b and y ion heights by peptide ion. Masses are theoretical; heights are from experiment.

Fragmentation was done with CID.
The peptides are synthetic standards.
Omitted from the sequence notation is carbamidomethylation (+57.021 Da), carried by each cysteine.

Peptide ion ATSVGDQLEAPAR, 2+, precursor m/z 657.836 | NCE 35
343.2088	699	y3
359.1925	50	b4
414.2459	999	y4
416.2140	20	b5
478.7434	20	y9++
528.2776	180	y10++
531.2409	50	b6
543.2885	500	y5
571.7936	529	y11++
622.3175	40	y12++
772.3835	120	b8
784.4312	160	y7
899.4581	170	y8
901.4261	310	b9
956.4796	729	y9
972.4633	280	b10
1055.5480	70	y10
1140.5531	30	b12
1142.5801	60	y11

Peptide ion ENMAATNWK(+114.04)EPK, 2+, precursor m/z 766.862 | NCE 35
244.1656	310	y2
373.2082	190	y3
375.1333	80	b3
446.1704	70	b4
508.7616	20	y7++
517.2075	110	b5
544.2802	50	y8++
579.7988	100	y9++
615.3461	370	y4
618.2552	60	b6
645.3190	360	y10++
693.8090	40	b11++
702.3405	80	y11++
732.2981	70	b7
801.4254	410	y5
915.4683	619	y6
918.3774	80	b8
1016.5160	999	y7
1087.5531	669	y8
1158.5902	360	y9
1160.5153	230	b9
1289.5579	410	b10

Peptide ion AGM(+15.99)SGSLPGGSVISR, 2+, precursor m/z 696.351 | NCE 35
262.1510	20	y2
375.2350	20	y3
420.1548	10	b5
474.3035	20	y4
507.1868	20	b6
561.3355	20	y5
618.3569	30	y6
620.2708	220	b7
632.3217	30	y13++
660.8325	10	y14++
675.3784	40	y7
772.4312	999	y8
774.3451	30	b9
885.5153	90	y9
972.5472	50	y10
1017.4670	20	b12
1029.5687	40	y11
1116.6007	50	y12
1130.5510	30	b13

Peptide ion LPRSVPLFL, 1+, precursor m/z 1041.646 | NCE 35
367.2452	50	b3
454.2773	80	b4
489.3072	120	y4
553.3456	130	b5
588.3755	10	y5
763.4825	70	b7
831.5087	460	y7
910.5509	320	b8
928.5615	999	y8

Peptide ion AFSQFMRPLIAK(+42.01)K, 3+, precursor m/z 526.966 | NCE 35
219.1128	90	b2
306.1448	20	b3
356.2418	30	y6++
388.2554	10	y3
434.2034	190	b4
499.8126	130	y8++
501.3395	30	y4
539.7787	20	b9++
573.3468	190	y9++
581.2719	20	b5
596.3208	10	b10++
637.3761	100	y10++
680.8921	999	y11++
711.4763	100	y6
712.3123	40	b6
754.4263	20	y12++

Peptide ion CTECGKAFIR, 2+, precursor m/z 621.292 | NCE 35
175.1190	32	y1
262.0856	179	b2
288.2030	168	y2
346.2161	84	y6++
391.1282	231	b3
404.1598	42	b7++
426.2314	242	y7++
435.2714	484	y3
490.7527	284	y8++
506.3085	873	y4
534.2361	42	b9++
541.2766	368	y9++
551.1589	116	b4
608.1803	53	b5
634.4035	158	y5
691.4250	704	y6
736.2753	116	b6
807.3124	305	b7
851.4556	999	y7
954.3808	147	b8
980.4982	652	y8
1067.4648	305	b9
1081.5459	53	y9

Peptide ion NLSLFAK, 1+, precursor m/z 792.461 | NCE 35
228.1343	60	b2
315.1663	130	b3
365.2183	999	y3
428.2504	130	b4
478.3024	509	y4
565.3344	949	y5
575.3188	579	b5
646.3559	629	b6
678.4185	250	y6

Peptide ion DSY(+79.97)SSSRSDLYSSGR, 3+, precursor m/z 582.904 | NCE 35
175.1190	50	y1
203.0663	80	b2
232.1404	30	y2
285.1375	80	y5++
319.1725	170	y3
341.6796	50	y6++
406.2045	919	y4
432.1502	90	b7++
442.7090	20	y8++
446.0959	90	b3
475.6662	70	b8++
520.7596	160	y9++
533.1279	539	b4
564.2756	220	y10++
569.2678	999	y5
589.7217	70	b10++
607.7916	170	y11++
620.1600	50	b5
651.3077	739	y12++
671.2534	210	b11++
682.3519	300	y6
707.1920	20	b6
714.7694	60	b12++
758.2854	30	b13++
772.8225	729	y13++
786.7961	10	b14++
797.3788	50	y7
816.3385	60	y14++
863.2931	60	b7
884.4108	70	y8
950.3251	20	b8
1065.3521	160	b9
1178.4362	110	b10

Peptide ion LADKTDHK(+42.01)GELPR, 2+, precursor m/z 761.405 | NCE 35
272.1717	180	y2
300.1554	50	b3
371.2163	10	y6++
385.2558	320	y3
428.2504	100	b4
439.7458	20	y7++
476.2484	20	b8++
497.2592	20	y8++
514.2984	60	y4
529.2980	140	b5
547.7831	60	y9++
569.2804	10	b10++
571.3198	420	y5
611.8306	849	y10++
644.3250	430	b6
669.3441	470	y11++
674.3488	10	b12++
704.8626	200	y12++
741.4254	300	y6
781.3839	150	b7
878.4843	999	y7
951.4894	270	b8
993.5112	340	y8
1008.5109	30	b9
1094.5588	490	y9
1137.5535	230	b10
1222.6538	50	y10
1250.6376	240	b11
1337.6808	10	y11
1347.6903	20	b12

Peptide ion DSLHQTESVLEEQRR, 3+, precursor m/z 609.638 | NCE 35
203.0663	11	b2
230.1430	45	y3++
294.6642	45	y4++
453.2092	123	b4
459.2786	11	y3
465.2618	11	y7++
499.2329	123	b9++
508.7778	90	y8++
573.2991	90	y9++
581.2678	79	b5
588.3212	22	y4
623.8229	449	y10++
682.3155	22	b6
687.8522	617	y11++
748.8468	22	b13++
756.3817	999	y12++
811.3581	22	b7
812.9237	157	y13++
826.8973	56	b14++
898.3901	11	b8
1368.6278	11	b12

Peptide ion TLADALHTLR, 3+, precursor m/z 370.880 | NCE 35
175.1190	10	y1
215.1390	110	b2
286.1761	10	b3
355.7190	30	y6++
361.6952	20	b7++
413.2325	30	y7++
448.7511	999	y8++
505.2931	30	y9++
526.3096	30	y4